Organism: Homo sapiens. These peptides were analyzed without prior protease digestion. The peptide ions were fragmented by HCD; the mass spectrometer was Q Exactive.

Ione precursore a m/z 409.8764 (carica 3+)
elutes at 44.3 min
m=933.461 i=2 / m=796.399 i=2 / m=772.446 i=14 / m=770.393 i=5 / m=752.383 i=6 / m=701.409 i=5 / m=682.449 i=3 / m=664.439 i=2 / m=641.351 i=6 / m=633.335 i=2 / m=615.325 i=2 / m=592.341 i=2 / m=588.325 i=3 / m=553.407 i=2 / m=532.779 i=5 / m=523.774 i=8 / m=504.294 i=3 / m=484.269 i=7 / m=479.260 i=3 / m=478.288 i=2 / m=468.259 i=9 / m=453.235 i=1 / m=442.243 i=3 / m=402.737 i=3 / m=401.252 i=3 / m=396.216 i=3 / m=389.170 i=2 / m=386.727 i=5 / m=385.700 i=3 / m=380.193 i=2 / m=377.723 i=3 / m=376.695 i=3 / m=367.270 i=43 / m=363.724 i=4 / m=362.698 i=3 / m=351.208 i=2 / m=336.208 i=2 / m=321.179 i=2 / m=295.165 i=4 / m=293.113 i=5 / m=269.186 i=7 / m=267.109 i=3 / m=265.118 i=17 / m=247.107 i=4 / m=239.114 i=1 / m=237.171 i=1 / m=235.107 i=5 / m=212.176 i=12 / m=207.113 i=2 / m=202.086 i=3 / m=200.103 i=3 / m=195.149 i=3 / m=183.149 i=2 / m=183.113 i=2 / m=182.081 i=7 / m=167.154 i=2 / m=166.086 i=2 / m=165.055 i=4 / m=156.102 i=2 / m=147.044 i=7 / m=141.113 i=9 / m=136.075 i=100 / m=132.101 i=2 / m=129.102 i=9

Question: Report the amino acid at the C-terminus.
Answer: Tyrosine, Y.

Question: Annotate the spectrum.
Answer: 136.08 immonium Y; 182.08 y1; 207.11 int. YA-CO; 235.11 int. YA; 265.12 a2; 293.11 b2; 295.17 y2; 351.21 y5++; 386.73 y6++; 468.26 y7++; 478.29 int. ALRH; 504.29 int. YALR; 523.77 b8++; 532.78 y8++; 588.33 y4; 701.41 y5; 772.45 y6; 796.40 b6; 933.46 b7

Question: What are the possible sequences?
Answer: {"YEYALRHLY": 0.99}

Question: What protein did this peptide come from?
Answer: Legumain (LGMN, Q99538), residues 398 to 406.

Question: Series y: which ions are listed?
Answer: y1, y2, y4, y5, y6, y7 and y8.